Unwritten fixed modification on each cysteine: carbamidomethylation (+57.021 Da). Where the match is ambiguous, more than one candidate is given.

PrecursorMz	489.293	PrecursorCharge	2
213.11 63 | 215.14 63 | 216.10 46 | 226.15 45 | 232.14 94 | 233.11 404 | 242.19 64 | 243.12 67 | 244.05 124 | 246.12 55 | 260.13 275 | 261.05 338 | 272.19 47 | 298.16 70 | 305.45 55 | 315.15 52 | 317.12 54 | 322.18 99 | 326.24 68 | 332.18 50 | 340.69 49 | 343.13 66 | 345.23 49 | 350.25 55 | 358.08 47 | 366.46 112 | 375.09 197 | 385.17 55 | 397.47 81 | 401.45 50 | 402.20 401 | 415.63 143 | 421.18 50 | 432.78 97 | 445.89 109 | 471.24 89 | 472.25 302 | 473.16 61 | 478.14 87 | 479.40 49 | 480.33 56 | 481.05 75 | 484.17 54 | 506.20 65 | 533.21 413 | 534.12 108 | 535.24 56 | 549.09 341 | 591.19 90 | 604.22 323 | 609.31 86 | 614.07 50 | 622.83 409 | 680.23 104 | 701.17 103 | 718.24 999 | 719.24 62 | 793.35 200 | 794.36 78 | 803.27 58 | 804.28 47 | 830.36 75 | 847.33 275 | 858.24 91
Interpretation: AILAHPDIK
Posterior probability: 0.99
Molecular formula: C45H76N12O12; Share of listed intensity explained: 33%; Bond coverage: 6 of 8; Source protein: Asparagine synthetase [glutamine-hydrolyzing] 3 (asnO, O05272); Residues whose order the peaks leave open: A1-I2, I8-K9
Fragment assignments: y2 at 260.13, y3 at 375.09, y4 at 472.25, y5 at 609.31, y6 at 680.23, y7 at 793.35, y7++ at 397.47, b3 at 298.16, b5 at 506.20, b7 at 718.24, y2-NH3 at 243.12, y3-NH3 at 358.08, y5-H2O at 591.19, y4 isotope at 473.16, b7 isotope at 719.24, y7 isotope at 794.36

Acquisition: Sample origin: Bacillus subtilis subsp. subtilis NCIB 3610 = ATCC 6051 = DSM 10. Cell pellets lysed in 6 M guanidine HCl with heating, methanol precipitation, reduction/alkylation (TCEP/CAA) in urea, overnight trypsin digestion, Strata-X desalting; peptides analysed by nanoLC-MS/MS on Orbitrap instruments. Conditions of this sample: strain: NCIB 3610; material: pellicle biofilm cells; time: 32 h. The protease used was trypsin. The fragments were produced by HCD. Fragment masses are of low resolution, good to about 0.5 m/z.